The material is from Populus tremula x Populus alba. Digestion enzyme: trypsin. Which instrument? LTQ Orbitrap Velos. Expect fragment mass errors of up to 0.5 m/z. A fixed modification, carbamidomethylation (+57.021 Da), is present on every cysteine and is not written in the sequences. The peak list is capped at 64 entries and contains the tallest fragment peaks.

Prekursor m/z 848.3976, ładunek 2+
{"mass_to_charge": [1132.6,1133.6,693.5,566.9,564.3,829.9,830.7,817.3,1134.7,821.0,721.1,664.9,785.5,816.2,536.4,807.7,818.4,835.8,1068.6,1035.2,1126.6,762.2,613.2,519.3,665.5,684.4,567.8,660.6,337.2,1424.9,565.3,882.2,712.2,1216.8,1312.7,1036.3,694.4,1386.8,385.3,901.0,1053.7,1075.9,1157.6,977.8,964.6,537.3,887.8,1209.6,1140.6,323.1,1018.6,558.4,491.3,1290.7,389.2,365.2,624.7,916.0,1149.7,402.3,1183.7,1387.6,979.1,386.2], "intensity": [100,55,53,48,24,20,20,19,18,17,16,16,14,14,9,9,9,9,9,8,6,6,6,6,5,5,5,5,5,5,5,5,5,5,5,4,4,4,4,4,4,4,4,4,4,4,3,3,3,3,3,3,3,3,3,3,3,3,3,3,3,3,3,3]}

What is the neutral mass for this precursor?
Using (m/z − 1.00728) × 2, the mass is 1694.781 Da.

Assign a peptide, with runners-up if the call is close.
{"FYGPVPEM(ox)VCDLPR": "99%"}

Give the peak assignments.
ion	m/z
y3	385.3
y9	1132.6
y9²⁺	566.9
y11²⁺	664.9
y12²⁺	693.5
b5	564.3
a5	536.4
b5 iso1	565.3
y9 iso1	1133.6

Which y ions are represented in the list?
y3, y9, y11 and y12.

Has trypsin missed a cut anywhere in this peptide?
It has none.